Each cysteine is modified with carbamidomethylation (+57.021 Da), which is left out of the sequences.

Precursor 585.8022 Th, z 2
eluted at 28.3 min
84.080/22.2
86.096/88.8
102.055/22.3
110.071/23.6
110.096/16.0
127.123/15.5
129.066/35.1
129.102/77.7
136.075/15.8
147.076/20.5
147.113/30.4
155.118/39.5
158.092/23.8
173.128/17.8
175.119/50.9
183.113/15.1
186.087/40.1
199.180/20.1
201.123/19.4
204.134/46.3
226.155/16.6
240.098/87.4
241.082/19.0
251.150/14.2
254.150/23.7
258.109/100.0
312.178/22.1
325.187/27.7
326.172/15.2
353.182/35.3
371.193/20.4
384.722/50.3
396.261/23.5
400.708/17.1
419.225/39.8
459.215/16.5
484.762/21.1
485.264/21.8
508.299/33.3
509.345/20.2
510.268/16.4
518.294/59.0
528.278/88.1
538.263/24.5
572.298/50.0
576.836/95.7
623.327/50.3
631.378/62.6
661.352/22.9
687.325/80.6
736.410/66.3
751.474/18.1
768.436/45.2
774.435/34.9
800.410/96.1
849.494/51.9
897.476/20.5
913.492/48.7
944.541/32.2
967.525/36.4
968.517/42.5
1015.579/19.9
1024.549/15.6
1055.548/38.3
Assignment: EQIIDLM(+15.99)HR (confident, 99%)
Mods: oxidation on M7 | Formula: C49H83N15O16S | Precursor neutral mass: 1169.590 Da | Order not shown by the fragments: E1-Q2
Fragment assignments: 175.119 -> y1, 312.178 -> y2, 459.215 -> y3, 572.298 -> y4, 687.325 -> y5, 800.410 -> y6, 400.708 -> y6++, 913.492 -> y7, 258.109 -> b2, 371.193 -> b3, 158.092 -> y1-NH3, 508.299 -> y4-CH4SO, 623.327 -> y5-CH4SO, 736.410 -> y6-CH4SO, 849.494 -> y7-CH4SO, 240.098 -> b2-H2O, 241.082 -> b2-NH3, 353.182 -> b3-H2O, 102.055 -> a1, 86.096 -> imm L/I, 110.071 -> imm H

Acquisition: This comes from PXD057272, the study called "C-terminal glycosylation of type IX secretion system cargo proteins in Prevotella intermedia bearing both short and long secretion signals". Species of origin: Prevotella intermedia ATCC 25611 = DSM 20706. Conditions of this sample: strain: ATCC 25611; medium: brain-heart infusion and tryptic soy broth with hemin, vitamin K and cysteine; time: 24 h growth. Digestion protease: trypsin. These spectra were measured on Orbitrap Fusion Lumos.